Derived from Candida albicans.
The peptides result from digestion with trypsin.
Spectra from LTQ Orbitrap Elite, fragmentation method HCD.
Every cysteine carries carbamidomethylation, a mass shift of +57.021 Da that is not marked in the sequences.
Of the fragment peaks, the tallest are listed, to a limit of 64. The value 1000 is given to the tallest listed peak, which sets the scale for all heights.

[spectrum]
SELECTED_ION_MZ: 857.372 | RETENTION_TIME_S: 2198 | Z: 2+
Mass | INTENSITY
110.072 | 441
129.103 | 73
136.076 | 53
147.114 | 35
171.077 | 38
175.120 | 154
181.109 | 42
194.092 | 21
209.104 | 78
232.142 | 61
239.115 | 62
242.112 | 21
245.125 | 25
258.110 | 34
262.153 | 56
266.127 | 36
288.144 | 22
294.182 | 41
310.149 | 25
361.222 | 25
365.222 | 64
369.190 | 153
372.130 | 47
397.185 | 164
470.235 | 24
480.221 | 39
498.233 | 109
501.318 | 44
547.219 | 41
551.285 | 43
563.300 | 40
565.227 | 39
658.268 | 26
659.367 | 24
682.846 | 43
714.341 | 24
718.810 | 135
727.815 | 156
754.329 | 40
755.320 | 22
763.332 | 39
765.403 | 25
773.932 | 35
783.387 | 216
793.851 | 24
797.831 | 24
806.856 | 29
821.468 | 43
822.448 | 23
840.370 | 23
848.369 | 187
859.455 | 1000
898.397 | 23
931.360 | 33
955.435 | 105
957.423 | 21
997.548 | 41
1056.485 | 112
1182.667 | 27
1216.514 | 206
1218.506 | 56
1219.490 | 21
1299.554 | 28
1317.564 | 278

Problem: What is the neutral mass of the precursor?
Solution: Multiplying (m/z − 1.00728) by 2 gives a neutral mass of 1712.729 Da.

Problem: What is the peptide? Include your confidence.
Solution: TSAHTCTGDGYAMVSR (confidence 99%)

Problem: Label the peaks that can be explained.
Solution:
110.072 → H immonium
136.076 → Y immonium
171.077 → b2-H2O
175.120 → y1
181.109 → internal-AH-CO
209.104 → internal-AH
239.115 → internal-HT
242.112 → b3-H2O
245.125 → y2-NH3
262.153 → y2
361.222 → y3
369.190 → a4
397.185 → b4
470.235 → a5
480.221 → b5-H2O
498.233 → b5
563.300 → y5
658.268 → b6
718.810 → y13-H2O++
727.815 → y13++
754.329 → y14-H2O++
763.332 → y14++
783.387 → y7
806.856 → y15++
848.369 → parent-H2O++
931.360 → b9
955.435 → y9
1056.485 → y10
1216.514 → y11
1299.554 → y12-H2O
1317.564 → y12

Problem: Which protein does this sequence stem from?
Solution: Succinate dehydrogenase [ubiquinone] flavoprotein subunit, mitochondrial (SDH12, Q5A1E8), residues 260 to 275.